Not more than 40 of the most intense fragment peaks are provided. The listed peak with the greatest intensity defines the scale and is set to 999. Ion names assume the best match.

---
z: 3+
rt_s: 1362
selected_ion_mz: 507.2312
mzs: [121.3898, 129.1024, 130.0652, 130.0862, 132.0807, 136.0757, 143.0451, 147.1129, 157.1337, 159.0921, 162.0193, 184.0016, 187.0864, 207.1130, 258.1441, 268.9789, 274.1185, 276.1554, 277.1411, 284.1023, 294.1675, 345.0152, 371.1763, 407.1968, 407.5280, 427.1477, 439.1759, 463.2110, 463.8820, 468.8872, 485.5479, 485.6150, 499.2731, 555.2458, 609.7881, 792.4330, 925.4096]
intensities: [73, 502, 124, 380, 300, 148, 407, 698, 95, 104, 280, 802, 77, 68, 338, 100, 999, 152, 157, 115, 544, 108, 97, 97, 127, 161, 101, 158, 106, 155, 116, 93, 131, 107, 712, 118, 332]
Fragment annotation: y1 +K at 147.1129, y2 +E at 276.1554, y3 +C[Trioxidation] at 427.1477, y4 +K at 555.2458, y7 +PC[Carbamidomethyl]L at 925.4096, y7²⁺ at 463.2110, y9²⁺ +HR at 609.7881, y10³⁺ +W at 468.8872, b3 +DWH at 439.1759, y1-H2O at 129.1024, y1-NH3 at 130.0862, y2-H2O at 258.1441, b2-H2O at 284.1023, a2 at 274.1185, internal HR at 294.1675, internal PC[Carbamidomethyl]L at 371.1763, internal PC[Carbamidomethyl]LK at 499.2731, imm. W at 159.0921
Possible peptides:
  DWHRPC[Carbamidomethyl]LKC[Trioxidation]EK	highly likely
Formula: C63H98N20O20S2; Monoisotopic mass: 1518.6708 Da; Bonds covered: 8 of 10; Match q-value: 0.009; Source protein: Cysteine-rich protein 1 (CRIP1, P50238); Protein positions: 23-33; Taxon: Homo sapiens; Residues whose order the peaks leave open: P5-L7

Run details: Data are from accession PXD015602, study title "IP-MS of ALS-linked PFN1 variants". Derived from Homo sapiens. Immunoprecipitation-mass spectrometry screen comparing protein interactors of wild-type profilin-1 (PFN1) with ALS-associated PFN1 variants (C71G, M114T, G118V) in human cells. Each variant and wild type, together with a tag-only control, was run in three independent experiments. Digestion: trypsin. Data were collected with HCD fragmentation on Q Exactive.